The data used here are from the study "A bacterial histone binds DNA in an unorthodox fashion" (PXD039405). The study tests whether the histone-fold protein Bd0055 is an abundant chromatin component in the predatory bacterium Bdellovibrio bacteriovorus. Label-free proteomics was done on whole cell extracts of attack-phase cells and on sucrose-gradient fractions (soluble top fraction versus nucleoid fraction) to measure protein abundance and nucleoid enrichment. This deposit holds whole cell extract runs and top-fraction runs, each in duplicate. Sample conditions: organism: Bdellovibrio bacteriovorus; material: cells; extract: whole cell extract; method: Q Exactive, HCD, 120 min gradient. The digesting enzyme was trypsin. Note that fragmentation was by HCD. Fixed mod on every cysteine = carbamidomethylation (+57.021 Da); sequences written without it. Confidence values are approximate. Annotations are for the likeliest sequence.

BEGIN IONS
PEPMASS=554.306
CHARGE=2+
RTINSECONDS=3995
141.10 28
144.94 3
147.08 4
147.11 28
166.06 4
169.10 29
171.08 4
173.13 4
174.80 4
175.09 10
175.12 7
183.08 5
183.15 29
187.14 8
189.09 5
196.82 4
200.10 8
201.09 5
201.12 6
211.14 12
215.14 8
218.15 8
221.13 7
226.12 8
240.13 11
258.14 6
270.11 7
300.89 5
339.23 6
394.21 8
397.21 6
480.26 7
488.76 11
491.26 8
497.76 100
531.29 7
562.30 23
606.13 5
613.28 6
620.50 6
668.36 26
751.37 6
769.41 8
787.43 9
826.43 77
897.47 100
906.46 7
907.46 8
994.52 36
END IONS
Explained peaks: 147.11 -> y1 +K, 397.21 -> y3 +SY, 668.36 -> y6 +GLT, 769.41 -> y7 +T, 826.43 -> y8 +G, 897.47 -> y9 +A, 994.52 -> y10 +P, 497.76 -> y10++, 211.14 -> b2 +IP, 488.76 -> y10-H2O++, 183.15 -> a2, 141.10 -> internal PA-CO, 169.10 -> internal PA, 171.08 -> internal TS-H2O, 187.14 -> internal LT-CO, 189.09 -> internal TS, 215.14 -> internal LT, 226.12 -> internal PAG
Proposed peptide: IPAGTGLTSYK (confidence 99%)
Chemical formula: C50H82N12O16; Monoisotopic mass: 1106.5972 Da; Bonds covered: 7 of 10; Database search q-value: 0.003; Source protein: DNA-directed RNA polymerase subunit beta' (rpoC, Q6MJ10); Protein's organism: Bdellovibrio bacteriovorus; Stretches of unproven order: G6-T8, S9-Y10